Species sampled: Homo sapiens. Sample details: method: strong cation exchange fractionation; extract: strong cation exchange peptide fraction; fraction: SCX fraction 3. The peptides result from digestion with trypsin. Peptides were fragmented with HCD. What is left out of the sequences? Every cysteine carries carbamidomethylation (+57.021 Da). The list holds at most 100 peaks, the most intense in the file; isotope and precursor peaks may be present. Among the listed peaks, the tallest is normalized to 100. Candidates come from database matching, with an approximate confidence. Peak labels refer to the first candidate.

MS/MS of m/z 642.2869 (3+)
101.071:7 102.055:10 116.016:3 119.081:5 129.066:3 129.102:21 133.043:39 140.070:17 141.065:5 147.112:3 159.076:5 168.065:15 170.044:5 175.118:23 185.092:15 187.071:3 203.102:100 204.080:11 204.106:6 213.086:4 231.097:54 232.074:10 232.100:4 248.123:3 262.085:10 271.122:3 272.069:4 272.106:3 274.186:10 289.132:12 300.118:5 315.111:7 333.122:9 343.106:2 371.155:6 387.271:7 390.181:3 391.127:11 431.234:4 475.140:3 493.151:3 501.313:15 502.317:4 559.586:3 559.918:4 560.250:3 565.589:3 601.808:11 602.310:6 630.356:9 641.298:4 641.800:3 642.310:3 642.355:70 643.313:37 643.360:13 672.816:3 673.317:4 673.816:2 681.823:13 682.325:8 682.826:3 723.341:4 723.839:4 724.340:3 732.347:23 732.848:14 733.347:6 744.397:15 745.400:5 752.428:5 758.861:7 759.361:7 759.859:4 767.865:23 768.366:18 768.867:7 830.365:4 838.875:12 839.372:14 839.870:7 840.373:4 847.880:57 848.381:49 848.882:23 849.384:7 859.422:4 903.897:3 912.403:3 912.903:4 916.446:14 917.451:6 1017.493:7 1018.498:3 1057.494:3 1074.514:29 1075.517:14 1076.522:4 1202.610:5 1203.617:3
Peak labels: y1 = 175.118, y2 = 274.186, y3 = 387.271, y4 = 501.313, y5 = 630.356, y6 = 744.397, y7 = 859.422, y8 = 916.446, y9 = 1017.493, y10 = 1074.514, y11 = 1202.610, y11++ = 601.808, y12++ = 681.823, y13++ = 732.347, y14++ = 767.865, y15++ = 847.880, y15+++ = 565.589, y16++ = 912.403, b2 = 231.097, b3 = 391.127, y10-NH3 = 1057.494, y12-H2O++ = 672.816, y12-NH3++ = 673.317, y13-H2O++ = 723.341, y14-H2O++ = 758.861, y15-H2O++ = 838.875, y15-NH3++ = 839.372, y16-NH3++ = 903.897, b2-H2O = 213.086, a2 = 203.102, int. GT-H2O = 141.065, int. GT = 159.076, int. CA-CO = 204.080, int. CA = 232.074, int. TC = 262.085, int. CK = 289.132, int. CAT-H2O = 315.111, int. CAT = 333.122, int. TCK = 390.181, int. CATC = 493.151, imm(E) = 102.055, imm(C(cam)) = 133.043, a2 isotope = 204.106, b2 isotope = 232.100, y4 isotope = 502.317, y11++ isotope = 602.310, y12-NH3++ isotope = 673.816, y12++ isotope = 682.325, y12++ 2nd isotope = 682.826, y13-H2O++ isotope = 723.839, y13-H2O++ 2nd isotope = 724.340, y13++ isotope = 732.848, y13++ 2nd isotope = 733.347, y6 isotope = 745.400, y14-H2O++ isotope = 759.361, y14-H2O++ 2nd isotope = 759.859, y14++ isotope = 768.366, y14++ 2nd isotope = 768.867, y15-NH3++ isotope = 839.870, y15-NH3++ 2nd isotope = 840.373, y15++ isotope = 848.381, y15++ 2nd isotope = 848.882, y15++ 3rd isotope = 849.384, y16++ isotope = 912.903, y8 isotope = 917.451, y9 isotope = 1018.498, y10 isotope = 1075.517, y10 2nd isotope = 1076.522, y11 isotope = 1203.617
Shortlist: {"TECATCKGTGDNENLVR": 0.99}
Mods: only the fixed ones
Elemental formula: C74H125N25O31S2
Calculated monoisotopic mass: 1923.8415 Da
Error: -1.4 ppm
Explained intensity: 75%
Protein match: PHD finger protein 14 (PHF14, O94880)
Position in protein: 869-885
Order not fixed by the main ion series: none